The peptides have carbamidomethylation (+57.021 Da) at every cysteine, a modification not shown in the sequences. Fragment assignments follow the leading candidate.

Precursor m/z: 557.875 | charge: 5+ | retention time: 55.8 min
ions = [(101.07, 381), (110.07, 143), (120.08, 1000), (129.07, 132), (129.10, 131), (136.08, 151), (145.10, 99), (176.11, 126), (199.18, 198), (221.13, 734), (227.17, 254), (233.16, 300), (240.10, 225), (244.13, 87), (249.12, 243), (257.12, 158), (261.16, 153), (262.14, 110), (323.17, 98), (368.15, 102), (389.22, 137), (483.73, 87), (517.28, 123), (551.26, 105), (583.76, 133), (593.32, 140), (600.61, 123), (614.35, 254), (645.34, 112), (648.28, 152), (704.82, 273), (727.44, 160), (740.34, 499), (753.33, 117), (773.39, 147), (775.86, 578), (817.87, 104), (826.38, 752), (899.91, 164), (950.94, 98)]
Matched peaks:
* 101.07 = Q immonium
* 110.07 = H immonium
* 120.08 = F immonium
* 129.10 = y1-H2O
* 221.13 = int(TF-CO)
* 233.16 = a2
* 244.13 = y2-H2O
* 249.12 = int(TF)
* 257.12 = int(QQ)
* 261.16 = b2
* 262.14 = y2
* 389.22 = b3
* 517.28 = b4
* 551.26 = y14+++
* 583.76 = y9++
* 645.34 = b5
* 648.28 = y10++
* 704.82 = y11++
* 740.34 = y12++
* 773.39 = b6
* 775.86 = y13++
* 817.87 = y14-NH3++
* 826.38 = y14++
* 899.91 = y15++
Peptide: LFQQQQLTFTAALEHCRENAHDK
Assignment confidence: high, 99%
Other possibilities: nothing close
Calculated monoisotopic mass: 2784.3402 Da; From protein: Sperm acrosome-associated protein 9 (SPACA9, Q96E40); Position in protein: 17-39; Species: Homo sapiens; Neutral mass: 2784.339 Da; Order taken from the database: L1-F2, L7-T8, H15-H21, D22-K23

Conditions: Organism of origin: Homo sapiens. Conditions of this sample: material: ejaculated spermatozoa. Proteins were proteolysed with trypsin. These are HCD spectra.